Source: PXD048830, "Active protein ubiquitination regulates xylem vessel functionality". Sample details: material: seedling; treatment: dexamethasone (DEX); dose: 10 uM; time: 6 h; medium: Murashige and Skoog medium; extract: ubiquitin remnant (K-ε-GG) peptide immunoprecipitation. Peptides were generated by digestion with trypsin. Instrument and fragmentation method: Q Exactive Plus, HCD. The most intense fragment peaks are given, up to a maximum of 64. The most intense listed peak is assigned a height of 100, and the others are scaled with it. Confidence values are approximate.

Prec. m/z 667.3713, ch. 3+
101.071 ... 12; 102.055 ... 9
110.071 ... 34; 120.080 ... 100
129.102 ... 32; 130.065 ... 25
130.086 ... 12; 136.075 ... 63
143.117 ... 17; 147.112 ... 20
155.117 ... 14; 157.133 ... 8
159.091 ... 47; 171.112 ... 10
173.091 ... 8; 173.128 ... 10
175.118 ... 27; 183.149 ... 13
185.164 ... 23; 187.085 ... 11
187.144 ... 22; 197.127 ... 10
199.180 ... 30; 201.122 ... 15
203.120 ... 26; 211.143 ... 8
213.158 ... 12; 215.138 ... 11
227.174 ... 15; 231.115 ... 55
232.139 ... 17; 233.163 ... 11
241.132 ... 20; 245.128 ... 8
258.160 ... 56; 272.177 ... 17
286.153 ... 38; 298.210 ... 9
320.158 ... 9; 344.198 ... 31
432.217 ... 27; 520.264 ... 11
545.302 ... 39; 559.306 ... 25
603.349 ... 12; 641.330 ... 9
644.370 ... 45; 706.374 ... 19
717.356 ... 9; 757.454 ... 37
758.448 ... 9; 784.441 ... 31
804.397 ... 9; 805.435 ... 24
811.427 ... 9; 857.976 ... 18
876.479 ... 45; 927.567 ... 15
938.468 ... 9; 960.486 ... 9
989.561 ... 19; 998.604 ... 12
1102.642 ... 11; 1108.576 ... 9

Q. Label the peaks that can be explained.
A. 102.055 = immonium E; 120.080 = immonium F; 143.117 = internal GI-CO; 159.091 = immonium W; 171.112 = internal GI; 175.118 = y1; 185.164 = internal IV-CO; 199.180 = internal II-CO; 213.158 = internal IV; 227.174 = internal II; 232.139 = y2; 245.128 = internal FP; 258.160 = a2; 286.153 = b2; 344.198 = internal VFP; 432.217 = y4; 545.302 = y5; 644.370 = y6; 757.454 = y7; 784.441 = y14 2+; 857.976 = y15 2+; 927.567 = y9; 998.604 = y10

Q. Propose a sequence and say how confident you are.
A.
1. WVFPETK(+114.04)AGIIVLAEGR - 0.99

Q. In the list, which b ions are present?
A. b2.